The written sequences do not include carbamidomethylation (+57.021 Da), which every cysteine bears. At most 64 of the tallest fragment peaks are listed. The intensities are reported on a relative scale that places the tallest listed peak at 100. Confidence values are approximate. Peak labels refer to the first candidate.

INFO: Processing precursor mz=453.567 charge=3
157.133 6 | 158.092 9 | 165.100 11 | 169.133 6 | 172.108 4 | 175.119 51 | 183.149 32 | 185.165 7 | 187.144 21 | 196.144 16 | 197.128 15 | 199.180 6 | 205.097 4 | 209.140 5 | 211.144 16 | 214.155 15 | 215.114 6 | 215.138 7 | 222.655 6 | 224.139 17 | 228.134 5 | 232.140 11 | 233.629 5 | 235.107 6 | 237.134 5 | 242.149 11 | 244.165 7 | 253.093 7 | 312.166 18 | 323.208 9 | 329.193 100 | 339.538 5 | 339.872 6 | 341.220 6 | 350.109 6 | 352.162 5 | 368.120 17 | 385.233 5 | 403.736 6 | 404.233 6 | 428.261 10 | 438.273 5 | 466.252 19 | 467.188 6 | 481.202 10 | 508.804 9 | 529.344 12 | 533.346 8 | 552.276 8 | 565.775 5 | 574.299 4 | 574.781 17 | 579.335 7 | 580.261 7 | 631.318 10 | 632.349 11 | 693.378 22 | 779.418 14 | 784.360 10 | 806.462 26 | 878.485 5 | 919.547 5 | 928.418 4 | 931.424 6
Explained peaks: 158.092 [y1-NH3]; 165.100 [y3++]; 175.119 [y1]; 215.114 [y2-NH3]; 232.140 [y2]; 312.166 [y3-NH3]; 329.193 [y3]; 352.162 [int(DHV)]; 368.120 [int(DDH)]; 428.261 [y4]; 467.188 [int(DDHV)]; 481.202 [b4]; 632.349 [y6]; 779.418 [y7]; 784.360 [b7]; 878.485 [y8]; 931.424 [b8]
Call: IDDHVFGFVPGR, 99%
Modified residues: none
Matched intensity: 40%
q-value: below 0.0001
Protein's organism: Ruegeria pomeroyi

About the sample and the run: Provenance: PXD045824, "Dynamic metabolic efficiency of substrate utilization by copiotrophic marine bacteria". The study's record names Alteromonas macleodii and Ruegeria pomeroyi DSS-3. The proteins underwent trypsin digestion. The data come from Orbitrap Fusion.